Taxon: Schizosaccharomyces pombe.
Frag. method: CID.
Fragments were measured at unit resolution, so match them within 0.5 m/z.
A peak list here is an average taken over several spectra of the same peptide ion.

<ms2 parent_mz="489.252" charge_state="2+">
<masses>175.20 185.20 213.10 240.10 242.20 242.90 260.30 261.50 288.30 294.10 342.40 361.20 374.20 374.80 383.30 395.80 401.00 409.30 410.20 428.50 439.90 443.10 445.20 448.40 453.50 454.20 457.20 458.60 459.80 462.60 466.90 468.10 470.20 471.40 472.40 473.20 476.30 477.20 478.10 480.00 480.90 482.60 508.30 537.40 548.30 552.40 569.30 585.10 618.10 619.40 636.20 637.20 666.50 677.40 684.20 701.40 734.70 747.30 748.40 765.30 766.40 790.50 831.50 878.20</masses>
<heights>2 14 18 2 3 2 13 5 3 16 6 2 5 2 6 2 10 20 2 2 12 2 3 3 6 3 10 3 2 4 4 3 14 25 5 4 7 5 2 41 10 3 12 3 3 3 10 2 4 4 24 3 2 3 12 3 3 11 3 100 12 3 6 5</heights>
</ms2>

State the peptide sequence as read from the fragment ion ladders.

The precursor has m/z 489.252 and charge 2+, which gives a neutral mass of 976.489 Da.

y ladder from the C-terminus, baseline water + proton = 19.018:
y2 294.10: +275.08 = a gap that fits F + K/Q, or K/Q + M(+15.99) (order open)
y3 409.30: +115.20 = D
y4 508.30: +99.00 = V
y5 636.20: +127.90 = K/Q
y6 765.30: +129.10 = E
From the end of the y ladder to the whole peptide (MH+): 212.20 = a gap that fits D + P, or L/I + V (order open)

b ions in order from the N-terminus, measured from a proton (1.007):
b2 213.10: +212.09 = a gap that fits D + P, or L/I + V (order open)
b4 470.20: +257.10 = a gap that fits A + W, or E + K/Q, or R + T (order open)
b5 569.30: +99.10 = V
b6 684.20: +114.90 = D
b7 831.50: +147.30 = maybe F, or M(+15.99)
Interval from the last b ion to the full peptide (MH+ less H2O): 127.99 = K/Q

That gives <gap 212.09>E(K/Q)VD<gap 147.30>(K/Q); these steps do not settle the rest.

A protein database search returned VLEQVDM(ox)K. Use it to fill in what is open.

The gap of 212.09 is VL, calculated 212.152.
The gap of 147.30 is M(ox), calculated 147.035.
The whole peptide comes to 976.490 Da, against 976.489 measured.

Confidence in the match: confident
Peak annotations: 185.20 [a2] | 213.10 [b2] | 294.10 [y2] | 409.30 [y3] | 410.20 [y3 isotope] | 439.90 [y7^2] | 470.20 [b4] | 480.00 [prec-18^2] | 508.30 [y4] | 552.40 [b5-17] | 569.30 [b5] | 636.20 [y5] | 637.20 [y5 isotope] | 684.20 [b6] | 747.30 [y6-18] | 765.30 [y6] | 766.40 [y6 isotope] | 831.50 [b7]